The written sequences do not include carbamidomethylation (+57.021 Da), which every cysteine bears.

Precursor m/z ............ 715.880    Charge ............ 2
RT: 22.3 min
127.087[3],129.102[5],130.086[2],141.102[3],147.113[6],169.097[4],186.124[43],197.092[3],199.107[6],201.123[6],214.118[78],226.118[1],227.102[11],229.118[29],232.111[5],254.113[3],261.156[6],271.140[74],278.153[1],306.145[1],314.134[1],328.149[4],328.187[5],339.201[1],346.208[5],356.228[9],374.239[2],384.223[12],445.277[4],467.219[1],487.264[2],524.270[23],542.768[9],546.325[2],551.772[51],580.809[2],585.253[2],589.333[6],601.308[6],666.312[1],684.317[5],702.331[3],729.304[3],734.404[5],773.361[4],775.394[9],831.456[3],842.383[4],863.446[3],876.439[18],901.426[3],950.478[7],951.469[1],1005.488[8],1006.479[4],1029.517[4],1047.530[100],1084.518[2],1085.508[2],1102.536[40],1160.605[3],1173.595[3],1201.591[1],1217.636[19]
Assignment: NVGLPSESTTVAQK, secure, 99%
Mods: none
Explained intensity: 61%
Cleavages seen: 10 of 13
Observed mass: 1429.745 Da
Stretches of unproven order: N1-V2, S8-T9, A12-Q13
Assignments: 147.113 y1+ +K, 346.208 y3+ +AQ, 445.277 y4+ +V, 546.325 y5+ +T, 734.404 y7+ +ST, 863.446 y8+ +E, 950.478 y9+ +S, 1047.530 y10+ +P, 524.270 y10++, 1160.605 y11+ +L, 580.809 y11++, 1217.636 y12+ +G, 214.118 b2+ +NV, 271.140 b3+ +G, 384.223 b4+ +L, 129.102 y1-H2O+, 130.086 y1-NH3+, 1029.517 y10-H2O+, 197.092 b2-NH3+, 254.113 b3-NH3+, 186.124 a2+, 356.228 a4+, 201.123 int(TV), 314.134 int(PSE)

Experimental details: Taxonomy: Nezara viridula. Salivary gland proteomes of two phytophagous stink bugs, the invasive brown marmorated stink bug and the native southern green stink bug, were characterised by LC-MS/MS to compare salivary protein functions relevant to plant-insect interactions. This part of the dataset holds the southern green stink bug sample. Enzyme: trypsin. Instrument used: Q Exactive Plus.